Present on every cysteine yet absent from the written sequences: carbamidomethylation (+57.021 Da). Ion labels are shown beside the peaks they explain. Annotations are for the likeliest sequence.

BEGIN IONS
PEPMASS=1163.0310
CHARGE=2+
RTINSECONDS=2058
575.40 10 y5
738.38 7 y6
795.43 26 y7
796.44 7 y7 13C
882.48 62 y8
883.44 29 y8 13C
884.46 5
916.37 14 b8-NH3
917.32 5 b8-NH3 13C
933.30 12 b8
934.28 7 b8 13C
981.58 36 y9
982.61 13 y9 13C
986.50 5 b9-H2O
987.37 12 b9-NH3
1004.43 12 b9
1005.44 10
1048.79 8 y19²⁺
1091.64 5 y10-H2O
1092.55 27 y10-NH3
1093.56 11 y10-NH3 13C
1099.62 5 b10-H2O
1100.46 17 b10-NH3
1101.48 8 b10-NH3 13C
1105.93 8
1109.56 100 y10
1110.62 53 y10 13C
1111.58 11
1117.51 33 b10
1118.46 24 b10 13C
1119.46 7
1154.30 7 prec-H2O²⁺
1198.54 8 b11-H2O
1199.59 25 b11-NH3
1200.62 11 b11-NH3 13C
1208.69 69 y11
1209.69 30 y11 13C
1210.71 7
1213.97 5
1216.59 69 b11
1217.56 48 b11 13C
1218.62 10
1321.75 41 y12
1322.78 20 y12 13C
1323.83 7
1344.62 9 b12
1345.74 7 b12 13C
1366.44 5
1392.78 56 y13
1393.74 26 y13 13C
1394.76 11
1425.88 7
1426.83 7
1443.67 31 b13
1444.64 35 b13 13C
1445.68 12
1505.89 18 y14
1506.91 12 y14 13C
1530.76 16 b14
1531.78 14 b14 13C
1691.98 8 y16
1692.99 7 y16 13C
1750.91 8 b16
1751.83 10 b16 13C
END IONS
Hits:
1) DNCEDGEIALVQVSGYDAEIK	99%
Modified residues: only the fixed ones
Elemental formula: C97H153N25O39S
Intensity explained: 91%
Bonds covered: 12 of 20
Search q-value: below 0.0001
Protein: XRE family transcriptional regulator (B2M23_19735, A0AAC9W501)
Protein positions: 133-153
Protein's organism: Eubacterium limosum
Precursor neutral mass: 2324.047 Da
Stretches of unproven order: D1-N2, C3-D5, G6-E7, D17-K21

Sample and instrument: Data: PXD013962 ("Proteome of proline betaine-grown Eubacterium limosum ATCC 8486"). The sample was prepared from Eubacterium limosum. Recorded for this sample: strain: ATCC 8486; material: cells; medium: defined medium with 50 mM proline betaine; treatment: growth substrate proline betaine. Peptides were generated by digestion with trypsin. The peptides were measured on Orbitrap Fusion. Fragment m/z values are accurate only to about 0.5.